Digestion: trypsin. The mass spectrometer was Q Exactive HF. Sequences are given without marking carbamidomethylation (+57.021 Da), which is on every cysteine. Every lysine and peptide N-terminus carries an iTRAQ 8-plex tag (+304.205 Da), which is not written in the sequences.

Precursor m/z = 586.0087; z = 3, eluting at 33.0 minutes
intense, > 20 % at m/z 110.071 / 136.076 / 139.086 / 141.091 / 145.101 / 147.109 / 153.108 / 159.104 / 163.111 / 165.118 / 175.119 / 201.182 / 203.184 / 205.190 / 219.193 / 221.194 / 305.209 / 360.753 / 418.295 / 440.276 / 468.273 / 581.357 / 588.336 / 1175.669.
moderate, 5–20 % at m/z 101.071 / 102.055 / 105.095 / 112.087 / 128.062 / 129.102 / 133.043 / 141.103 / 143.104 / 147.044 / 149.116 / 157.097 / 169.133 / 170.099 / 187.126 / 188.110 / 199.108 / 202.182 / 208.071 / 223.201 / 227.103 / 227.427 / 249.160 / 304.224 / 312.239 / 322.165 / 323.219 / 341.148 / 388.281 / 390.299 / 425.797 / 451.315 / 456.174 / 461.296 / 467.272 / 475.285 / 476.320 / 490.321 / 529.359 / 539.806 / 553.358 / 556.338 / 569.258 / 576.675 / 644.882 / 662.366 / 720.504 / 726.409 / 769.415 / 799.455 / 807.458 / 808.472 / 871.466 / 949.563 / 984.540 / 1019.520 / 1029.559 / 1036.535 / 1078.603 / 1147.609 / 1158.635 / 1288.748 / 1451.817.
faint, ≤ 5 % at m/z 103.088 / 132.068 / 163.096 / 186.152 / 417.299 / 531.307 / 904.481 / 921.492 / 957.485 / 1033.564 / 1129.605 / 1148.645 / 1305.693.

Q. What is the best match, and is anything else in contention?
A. YLPENDLKR - confident

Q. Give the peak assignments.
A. 468.273: b1; 588.336: y7++; 305.209: whole tag; 1175.669: y7; 136.076: imm Y; 175.119: y1; 581.357: b2; 440.276: a1; 360.753: y3++; 720.504: y3; 644.882: y8++; 456.174: int(PEND); 475.285: y5++; 553.358: a2; 807.458: b4; 949.563: y5; 1078.603: y6; 1288.748: y8; 1158.635: y7-NH3; 1036.535: b6; 539.806: y6++; 112.087: imm R-NH3; 569.258: int(PENDL); 102.055: imm E; 921.492: b5; 531.307: y6-NH3++; 904.481: b5-NH3

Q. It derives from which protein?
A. Serine/threonine-protein phosphatase (A0A8C2R9Y3), residues 18 to 26 (not unique: other genes encoding it, 2).

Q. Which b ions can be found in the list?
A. b1, b2, b4, b5 and b6.

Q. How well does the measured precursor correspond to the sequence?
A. Using the theoretical m/z of 586.0120, one obtains an error of -5.6 ppm.

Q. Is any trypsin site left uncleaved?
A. Missed after K8; count 1.